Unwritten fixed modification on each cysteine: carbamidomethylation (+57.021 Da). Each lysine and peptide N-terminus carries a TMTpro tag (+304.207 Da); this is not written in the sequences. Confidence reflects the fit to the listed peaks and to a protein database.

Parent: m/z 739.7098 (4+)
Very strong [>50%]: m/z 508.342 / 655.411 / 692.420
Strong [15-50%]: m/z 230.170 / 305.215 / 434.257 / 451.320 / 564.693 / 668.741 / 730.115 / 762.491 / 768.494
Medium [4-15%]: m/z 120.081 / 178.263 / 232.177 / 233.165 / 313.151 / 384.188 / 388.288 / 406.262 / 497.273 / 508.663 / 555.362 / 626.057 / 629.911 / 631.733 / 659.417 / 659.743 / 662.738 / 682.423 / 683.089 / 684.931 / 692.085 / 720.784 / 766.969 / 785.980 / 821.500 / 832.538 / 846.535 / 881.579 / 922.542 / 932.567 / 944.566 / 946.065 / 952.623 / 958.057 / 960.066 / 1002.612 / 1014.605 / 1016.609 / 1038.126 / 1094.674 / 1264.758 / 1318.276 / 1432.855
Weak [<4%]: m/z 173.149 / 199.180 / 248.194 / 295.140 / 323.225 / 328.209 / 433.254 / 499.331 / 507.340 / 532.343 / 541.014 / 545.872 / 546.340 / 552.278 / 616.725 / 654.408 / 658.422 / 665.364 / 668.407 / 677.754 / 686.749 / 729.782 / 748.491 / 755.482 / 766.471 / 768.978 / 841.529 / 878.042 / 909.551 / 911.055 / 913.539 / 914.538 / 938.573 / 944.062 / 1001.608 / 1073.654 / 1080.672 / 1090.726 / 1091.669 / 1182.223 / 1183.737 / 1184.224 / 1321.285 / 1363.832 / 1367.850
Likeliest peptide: EPQKKPAPSQALLFGK (0.99)
Molecular formula: C112[13C]28H231N25[15N]8O34 | Calculated mass: 2954.8063 Da | Mass error: +1.3 ppm | Matched intensity: 67% | Backbone bonds with an ion: 12 of 15 | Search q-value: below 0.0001 | Precursor neutral mass: 2954.810 Da | Stretches of unproven order: P2-K4, P8-S9
Assignments: immonium F 120.08; int. PSQ-H2O 295.14; whole tag 305.22; int. PSQ 313.15; y3++ 328.21; int. APSQ 384.19; a1 406.26; b1 434.26; y1 451.32; int. PSQAL 497.27; y2 508.34; b5+++ 508.66; b6+++ 541.01; b4++ 546.34; int. PAPSQA 552.28; b7+++ 564.69; b9+++ 626.06; y3 655.41; int. PQK 658.42; y10++ 668.41; b10+++ 668.74; b11+++ 692.42; b12+++ 730.12; b5++ 762.49; y4 768.49; y15+++ 841.53; b7++ 846.54; y5 881.58; b9++ 938.57; y6 952.62; b10++ 1002.61; b11++ 1038.13; b4-H2O 1073.65; y7 1080.67; int. PQKK 1090.73; b4 1091.67; b12++ 1094.67; y9 1264.76; y11 1432.86

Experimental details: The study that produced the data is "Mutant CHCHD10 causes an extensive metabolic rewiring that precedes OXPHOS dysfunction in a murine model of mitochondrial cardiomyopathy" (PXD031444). Source organism: Mus musculus. Proteolysis: trypsin. Mass spectrometer: Orbitrap Fusion Lumos. Fragmentation method: HCD.